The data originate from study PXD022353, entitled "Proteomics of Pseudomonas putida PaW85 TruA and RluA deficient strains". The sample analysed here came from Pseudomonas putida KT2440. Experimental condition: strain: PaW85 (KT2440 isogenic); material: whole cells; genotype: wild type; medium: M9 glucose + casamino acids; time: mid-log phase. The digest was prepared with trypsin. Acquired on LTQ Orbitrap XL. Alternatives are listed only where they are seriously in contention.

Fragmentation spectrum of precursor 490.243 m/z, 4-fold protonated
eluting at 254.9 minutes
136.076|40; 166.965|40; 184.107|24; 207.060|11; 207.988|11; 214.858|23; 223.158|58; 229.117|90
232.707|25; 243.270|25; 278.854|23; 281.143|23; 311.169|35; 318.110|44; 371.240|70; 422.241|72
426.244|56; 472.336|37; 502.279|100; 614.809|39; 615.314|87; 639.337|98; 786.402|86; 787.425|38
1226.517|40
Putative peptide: MEGAVELAEEIFHMPVR
Confidence in the match: good
Modified residues: none; Elemental formula: C86H136N22O26S2; Cleavages seen: 6 of 16; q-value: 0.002; Protein match: Cell division protein FtsA (ftsA, Q88N72); Species: Pseudomonas putida
Fragment annotation: 318.110 = b3, 371.240 = y3, 502.279 = y4, 614.809 = y10^2, 639.337 = y5, 786.402 = y6